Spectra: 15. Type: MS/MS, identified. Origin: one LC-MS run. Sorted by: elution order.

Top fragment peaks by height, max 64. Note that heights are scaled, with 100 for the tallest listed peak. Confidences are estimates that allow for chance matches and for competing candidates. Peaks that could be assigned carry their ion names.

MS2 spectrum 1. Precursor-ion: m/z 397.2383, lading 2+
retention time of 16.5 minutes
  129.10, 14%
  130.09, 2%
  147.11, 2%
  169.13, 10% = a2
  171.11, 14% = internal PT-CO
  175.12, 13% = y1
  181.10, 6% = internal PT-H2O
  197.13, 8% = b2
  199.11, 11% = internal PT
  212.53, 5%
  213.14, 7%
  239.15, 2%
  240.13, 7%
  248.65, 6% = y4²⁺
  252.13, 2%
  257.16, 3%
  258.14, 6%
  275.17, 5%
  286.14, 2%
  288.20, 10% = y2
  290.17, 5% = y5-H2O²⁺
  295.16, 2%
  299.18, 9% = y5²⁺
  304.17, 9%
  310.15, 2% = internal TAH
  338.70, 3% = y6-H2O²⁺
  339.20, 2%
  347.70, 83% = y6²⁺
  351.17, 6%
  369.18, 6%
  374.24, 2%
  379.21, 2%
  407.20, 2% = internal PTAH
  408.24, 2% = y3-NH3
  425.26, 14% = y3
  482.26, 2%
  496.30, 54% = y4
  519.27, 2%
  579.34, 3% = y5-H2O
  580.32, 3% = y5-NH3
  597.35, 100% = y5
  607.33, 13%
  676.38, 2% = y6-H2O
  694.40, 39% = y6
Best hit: VPTAHLR
Estimated probability: 99%
Backbone bonds with an ion: 6 of 6 | Protein: Trigger factor (tig, Q57DK9) | Location: 49-55

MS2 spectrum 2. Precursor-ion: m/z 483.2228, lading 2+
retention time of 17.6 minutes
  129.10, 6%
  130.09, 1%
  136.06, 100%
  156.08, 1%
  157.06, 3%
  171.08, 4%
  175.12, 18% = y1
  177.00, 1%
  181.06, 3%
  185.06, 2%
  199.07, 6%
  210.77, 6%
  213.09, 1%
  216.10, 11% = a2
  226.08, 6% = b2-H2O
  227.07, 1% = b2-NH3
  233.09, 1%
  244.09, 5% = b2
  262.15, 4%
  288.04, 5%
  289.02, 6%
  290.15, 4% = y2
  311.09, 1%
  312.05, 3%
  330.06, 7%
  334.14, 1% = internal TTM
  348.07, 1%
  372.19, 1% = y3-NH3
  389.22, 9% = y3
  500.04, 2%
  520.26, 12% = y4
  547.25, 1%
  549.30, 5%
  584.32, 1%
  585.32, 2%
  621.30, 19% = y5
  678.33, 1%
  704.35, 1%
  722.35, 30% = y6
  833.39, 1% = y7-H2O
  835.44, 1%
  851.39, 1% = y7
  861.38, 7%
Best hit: NETTMVDR
Estimated probability: 99%
Backbone bonds with an ion: 7 of 7 | Protein: Small ribosomal subunit protein uS7 (rpsG, Q57CQ4) | Location: 112-119

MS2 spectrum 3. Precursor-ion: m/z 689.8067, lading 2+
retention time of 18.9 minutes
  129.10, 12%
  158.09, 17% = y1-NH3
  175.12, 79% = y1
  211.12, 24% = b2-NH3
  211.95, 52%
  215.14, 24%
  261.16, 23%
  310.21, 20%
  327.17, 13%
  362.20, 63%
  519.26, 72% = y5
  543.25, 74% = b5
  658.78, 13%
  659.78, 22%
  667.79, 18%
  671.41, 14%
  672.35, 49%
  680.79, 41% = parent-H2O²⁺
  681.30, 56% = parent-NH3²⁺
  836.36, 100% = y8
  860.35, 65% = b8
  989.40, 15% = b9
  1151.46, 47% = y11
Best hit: ARAEDAMDEASGR
Estimated probability: 90%
Backbone bonds with an ion: 5 of 12 | Protein: DUF883 domain-containing protein (BruAb1_1188, Q57CV8) | Location: 40-52

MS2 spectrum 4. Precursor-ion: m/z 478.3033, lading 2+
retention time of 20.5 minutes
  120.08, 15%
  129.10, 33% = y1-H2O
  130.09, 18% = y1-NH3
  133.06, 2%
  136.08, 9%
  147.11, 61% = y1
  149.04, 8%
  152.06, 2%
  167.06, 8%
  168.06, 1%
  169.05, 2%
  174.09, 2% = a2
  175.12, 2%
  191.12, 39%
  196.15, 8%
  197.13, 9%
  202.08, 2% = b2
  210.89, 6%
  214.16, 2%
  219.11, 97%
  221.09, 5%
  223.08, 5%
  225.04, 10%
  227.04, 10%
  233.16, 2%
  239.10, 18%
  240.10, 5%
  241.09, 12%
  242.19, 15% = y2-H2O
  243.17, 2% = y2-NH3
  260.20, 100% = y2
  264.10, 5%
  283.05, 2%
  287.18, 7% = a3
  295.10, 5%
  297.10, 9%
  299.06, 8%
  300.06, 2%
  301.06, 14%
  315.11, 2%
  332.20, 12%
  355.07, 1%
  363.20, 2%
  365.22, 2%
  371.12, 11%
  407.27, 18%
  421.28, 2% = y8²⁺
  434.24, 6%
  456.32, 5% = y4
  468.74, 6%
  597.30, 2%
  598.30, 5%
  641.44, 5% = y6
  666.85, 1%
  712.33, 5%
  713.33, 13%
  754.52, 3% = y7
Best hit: NSLGKPVLK
Estimated probability: 99%
Backbone bonds with an ion: 6 of 8 | Protein: PmbA (pmbA, Q579N4) | Location: 268-276

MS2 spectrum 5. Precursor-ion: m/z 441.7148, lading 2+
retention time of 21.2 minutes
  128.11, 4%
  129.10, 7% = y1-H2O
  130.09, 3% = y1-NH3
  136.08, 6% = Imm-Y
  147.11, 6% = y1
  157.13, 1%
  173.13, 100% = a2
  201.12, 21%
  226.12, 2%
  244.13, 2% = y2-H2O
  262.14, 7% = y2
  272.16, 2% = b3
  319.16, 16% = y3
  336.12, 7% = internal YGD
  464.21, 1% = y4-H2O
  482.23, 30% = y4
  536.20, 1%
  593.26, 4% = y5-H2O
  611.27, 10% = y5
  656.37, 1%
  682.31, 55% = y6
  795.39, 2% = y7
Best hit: SLAEYGDK
Estimated probability: 99%
Backbone bonds with an ion: 7 of 7 | Protein: Chaperone protein DnaK (dnaK, Q57AD7) | Location: 544-551

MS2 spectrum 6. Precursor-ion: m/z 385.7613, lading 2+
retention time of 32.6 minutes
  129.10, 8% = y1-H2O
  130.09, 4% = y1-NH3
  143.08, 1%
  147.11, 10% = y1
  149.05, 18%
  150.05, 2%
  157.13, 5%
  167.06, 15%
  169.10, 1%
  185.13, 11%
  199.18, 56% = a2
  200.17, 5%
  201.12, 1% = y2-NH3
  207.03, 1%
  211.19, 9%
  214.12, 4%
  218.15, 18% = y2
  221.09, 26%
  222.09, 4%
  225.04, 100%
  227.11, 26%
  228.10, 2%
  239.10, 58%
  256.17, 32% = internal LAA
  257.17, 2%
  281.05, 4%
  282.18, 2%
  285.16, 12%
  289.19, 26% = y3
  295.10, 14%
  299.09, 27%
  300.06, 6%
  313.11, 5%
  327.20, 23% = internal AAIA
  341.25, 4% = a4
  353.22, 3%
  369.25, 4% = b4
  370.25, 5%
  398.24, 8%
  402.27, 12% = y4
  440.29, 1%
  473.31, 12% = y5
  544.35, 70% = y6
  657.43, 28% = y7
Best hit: ILAAIAAK
Estimated probability: 99%
Backbone bonds with an ion: 7 of 7 | Protein: Peptidase, M20/M25/M40 family (BruAb1_0118, Q57FQ0) | Location: 462-469

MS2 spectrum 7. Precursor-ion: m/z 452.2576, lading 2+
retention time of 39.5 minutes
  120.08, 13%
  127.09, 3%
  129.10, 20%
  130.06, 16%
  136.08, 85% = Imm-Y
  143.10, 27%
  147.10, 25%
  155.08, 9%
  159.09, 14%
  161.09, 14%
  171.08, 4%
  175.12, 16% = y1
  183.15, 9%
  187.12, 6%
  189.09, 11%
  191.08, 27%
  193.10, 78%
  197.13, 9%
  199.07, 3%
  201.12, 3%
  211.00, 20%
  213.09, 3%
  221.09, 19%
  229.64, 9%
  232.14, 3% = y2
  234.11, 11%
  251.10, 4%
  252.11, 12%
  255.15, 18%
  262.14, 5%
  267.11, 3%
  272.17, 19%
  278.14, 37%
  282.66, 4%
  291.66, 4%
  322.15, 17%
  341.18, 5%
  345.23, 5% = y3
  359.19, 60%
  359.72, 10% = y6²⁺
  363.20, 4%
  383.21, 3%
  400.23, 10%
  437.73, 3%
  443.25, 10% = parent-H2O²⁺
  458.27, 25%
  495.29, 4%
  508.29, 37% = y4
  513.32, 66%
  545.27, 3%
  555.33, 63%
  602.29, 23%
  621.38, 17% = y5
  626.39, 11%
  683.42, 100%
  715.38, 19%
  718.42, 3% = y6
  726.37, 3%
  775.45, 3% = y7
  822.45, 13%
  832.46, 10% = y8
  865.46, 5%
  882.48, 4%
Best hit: AGGPLYLGR
Estimated probability: 99%
Backbone bonds with an ion: 8 of 8 | Protein: Bifunctional protein PutA (BruAb2_0509, Q578K6) | Location: 1016-1024

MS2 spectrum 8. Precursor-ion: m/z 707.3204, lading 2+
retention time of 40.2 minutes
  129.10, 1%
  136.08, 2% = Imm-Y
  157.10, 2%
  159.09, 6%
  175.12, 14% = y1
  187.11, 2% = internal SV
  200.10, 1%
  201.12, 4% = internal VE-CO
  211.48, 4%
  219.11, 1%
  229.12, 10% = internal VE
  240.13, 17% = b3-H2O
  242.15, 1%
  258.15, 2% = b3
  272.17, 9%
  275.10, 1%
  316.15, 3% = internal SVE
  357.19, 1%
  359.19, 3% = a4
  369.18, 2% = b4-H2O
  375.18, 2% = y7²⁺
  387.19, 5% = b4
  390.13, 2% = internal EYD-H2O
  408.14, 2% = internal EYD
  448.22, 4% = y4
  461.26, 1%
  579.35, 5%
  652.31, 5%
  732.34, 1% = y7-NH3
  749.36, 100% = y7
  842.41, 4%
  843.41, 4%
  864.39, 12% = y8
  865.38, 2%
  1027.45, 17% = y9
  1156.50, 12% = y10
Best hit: ASVEYDPGFGTDR
Estimated probability: 99%
Backbone bonds with an ion: 6 of 12 | Protein: Oxidoreductase, Gfo/Idh/MocA family (BruAb1_2099, Q57AD8) | Location: 197-209

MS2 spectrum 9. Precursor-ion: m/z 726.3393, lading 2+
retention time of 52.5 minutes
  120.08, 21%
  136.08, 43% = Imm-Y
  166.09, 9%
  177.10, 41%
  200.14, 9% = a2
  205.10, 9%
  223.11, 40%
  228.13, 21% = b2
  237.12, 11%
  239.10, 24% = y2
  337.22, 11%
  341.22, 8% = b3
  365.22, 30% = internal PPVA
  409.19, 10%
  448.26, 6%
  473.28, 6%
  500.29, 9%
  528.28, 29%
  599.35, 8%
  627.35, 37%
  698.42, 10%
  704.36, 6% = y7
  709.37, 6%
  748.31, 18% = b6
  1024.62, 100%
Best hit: NLIC[Carbamidomethyl]SC[Carbamidomethyl]PPVATYG
Estimated probability: 90%
Backbone bonds with an ion: 4 of 12 | Protein: Glycine dehydrogenase (decarboxylating) (gcvP, P62920) | Location: 920-932

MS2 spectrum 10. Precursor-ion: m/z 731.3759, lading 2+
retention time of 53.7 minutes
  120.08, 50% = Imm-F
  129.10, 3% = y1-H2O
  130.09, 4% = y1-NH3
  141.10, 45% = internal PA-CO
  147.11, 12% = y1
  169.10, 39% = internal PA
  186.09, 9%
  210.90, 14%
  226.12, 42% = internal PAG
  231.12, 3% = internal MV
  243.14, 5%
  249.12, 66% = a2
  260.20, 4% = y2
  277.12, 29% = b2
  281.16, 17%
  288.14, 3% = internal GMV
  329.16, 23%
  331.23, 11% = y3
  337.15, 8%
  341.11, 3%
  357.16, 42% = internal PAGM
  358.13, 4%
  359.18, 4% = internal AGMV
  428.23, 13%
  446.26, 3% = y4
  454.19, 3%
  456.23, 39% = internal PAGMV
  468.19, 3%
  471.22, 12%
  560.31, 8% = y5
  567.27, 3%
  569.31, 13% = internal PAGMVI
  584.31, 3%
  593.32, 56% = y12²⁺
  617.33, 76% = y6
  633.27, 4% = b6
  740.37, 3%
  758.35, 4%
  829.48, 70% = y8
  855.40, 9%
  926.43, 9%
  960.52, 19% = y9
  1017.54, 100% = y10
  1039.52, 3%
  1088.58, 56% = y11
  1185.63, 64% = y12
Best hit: FEPAGMVIGNDAIK
Estimated probability: 99%
Backbone bonds with an ion: 11 of 13 | Protein: Vitamin B12-dependent ribonucleotide reductase (BruAb1_1048, Q57D87) | Location: 1047-1060

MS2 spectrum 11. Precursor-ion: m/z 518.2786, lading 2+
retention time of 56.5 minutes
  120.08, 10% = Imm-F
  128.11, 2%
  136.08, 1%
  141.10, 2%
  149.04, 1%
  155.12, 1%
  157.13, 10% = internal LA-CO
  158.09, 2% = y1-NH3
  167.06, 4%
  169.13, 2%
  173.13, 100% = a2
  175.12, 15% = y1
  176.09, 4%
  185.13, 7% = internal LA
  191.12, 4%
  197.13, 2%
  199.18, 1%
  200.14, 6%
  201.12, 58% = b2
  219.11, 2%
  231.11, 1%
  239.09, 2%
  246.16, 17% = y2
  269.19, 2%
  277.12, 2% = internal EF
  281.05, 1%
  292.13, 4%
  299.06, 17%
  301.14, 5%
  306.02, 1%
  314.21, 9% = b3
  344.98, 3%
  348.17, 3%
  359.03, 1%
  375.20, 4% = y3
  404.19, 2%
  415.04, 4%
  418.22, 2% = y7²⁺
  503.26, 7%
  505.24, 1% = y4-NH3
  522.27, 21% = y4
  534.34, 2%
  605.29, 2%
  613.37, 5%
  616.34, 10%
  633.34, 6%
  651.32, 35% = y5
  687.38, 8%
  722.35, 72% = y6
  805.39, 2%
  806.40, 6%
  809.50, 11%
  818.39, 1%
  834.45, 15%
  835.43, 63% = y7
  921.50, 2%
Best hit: SLLAEFEAR
Estimated probability: 99%
Backbone bonds with an ion: 7 of 8 | Protein: Kinesin (BruAb1_1029, Q57DA5) | Location: 484-492

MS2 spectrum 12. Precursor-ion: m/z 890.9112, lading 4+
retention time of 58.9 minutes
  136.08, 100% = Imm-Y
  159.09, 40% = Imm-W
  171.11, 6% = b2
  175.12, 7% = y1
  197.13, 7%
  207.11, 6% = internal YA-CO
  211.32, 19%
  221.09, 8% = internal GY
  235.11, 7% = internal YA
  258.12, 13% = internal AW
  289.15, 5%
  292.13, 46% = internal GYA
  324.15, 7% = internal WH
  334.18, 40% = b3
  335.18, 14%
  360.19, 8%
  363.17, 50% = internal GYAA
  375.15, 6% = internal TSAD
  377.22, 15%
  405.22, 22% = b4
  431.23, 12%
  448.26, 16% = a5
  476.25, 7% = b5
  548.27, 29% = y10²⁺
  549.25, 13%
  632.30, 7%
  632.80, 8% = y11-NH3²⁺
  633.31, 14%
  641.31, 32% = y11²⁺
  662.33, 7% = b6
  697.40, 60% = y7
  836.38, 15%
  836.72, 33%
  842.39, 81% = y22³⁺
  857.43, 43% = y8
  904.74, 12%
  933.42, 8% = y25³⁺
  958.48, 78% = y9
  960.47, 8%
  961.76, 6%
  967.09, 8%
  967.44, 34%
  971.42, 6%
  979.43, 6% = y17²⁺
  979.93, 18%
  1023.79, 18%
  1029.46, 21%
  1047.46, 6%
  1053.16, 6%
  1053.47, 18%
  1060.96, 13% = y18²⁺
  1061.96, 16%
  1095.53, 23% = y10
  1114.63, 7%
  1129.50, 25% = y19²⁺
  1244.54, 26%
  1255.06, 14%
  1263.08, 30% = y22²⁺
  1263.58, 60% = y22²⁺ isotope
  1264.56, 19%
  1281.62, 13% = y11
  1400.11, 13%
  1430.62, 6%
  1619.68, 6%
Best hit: IGYAAWTSADPGLHYNTTMNDWHTC[Carbamidomethyl]PSAGPIR
Estimated probability: 99%
Backbone bonds with an ion: 16 of 31 | Protein: Vitamin B12-dependent ribonucleotide reductase (BruAb1_1048, Q57D87) | Location: 443-474

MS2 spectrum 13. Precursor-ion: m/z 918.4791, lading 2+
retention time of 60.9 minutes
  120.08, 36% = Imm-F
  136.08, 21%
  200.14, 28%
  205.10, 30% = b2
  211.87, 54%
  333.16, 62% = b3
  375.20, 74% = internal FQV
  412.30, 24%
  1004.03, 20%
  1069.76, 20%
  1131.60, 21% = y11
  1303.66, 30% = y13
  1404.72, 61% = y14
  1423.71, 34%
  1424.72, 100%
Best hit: GFQVTTAESVEEGIAAVK
Estimated probability: 90%
Backbone bonds with an ion: 5 of 17 | Protein: DNA-binding response regulator (BruAb1_0134, Q57FN7) | Location: 39-56

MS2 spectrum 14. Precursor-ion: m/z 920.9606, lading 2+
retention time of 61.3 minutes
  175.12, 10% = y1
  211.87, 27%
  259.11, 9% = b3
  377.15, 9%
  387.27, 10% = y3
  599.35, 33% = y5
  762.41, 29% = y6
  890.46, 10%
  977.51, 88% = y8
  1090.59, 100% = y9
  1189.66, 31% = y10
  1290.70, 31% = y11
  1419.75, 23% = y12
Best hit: SNGYETVLSQYPDLVR
Estimated probability: 99%
Backbone bonds with an ion: 10 of 15 | Protein: RbsB-2, ribose ABC transporter, periplasmic D-ribose-binding protein (rbsB-2, Q578Y0) | Location: 168-183

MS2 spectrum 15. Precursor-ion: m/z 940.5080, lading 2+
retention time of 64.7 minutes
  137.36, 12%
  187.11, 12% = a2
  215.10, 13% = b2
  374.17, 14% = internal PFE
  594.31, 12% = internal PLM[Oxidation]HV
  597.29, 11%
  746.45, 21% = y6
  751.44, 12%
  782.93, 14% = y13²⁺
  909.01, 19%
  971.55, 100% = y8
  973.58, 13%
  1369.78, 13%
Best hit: DVTPLM[Oxidation]HVPQPFEILK
Estimated probability: 90%
Backbone bonds with an ion: 4 of 15 | Protein: 30S ribosomal protein S1 (rpsA, Q57FY6) | Location: 149-164

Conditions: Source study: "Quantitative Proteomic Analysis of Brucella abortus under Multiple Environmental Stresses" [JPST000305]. Species of origin: Brucella abortus. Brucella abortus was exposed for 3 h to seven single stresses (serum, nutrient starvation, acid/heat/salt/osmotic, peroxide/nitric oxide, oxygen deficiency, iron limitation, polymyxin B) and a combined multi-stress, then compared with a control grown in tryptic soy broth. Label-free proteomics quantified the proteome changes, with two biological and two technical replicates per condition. Sample conditions: strain: 104-M; material: cells. The digest was prepared with trypsin. Which instrument? Q Exactive.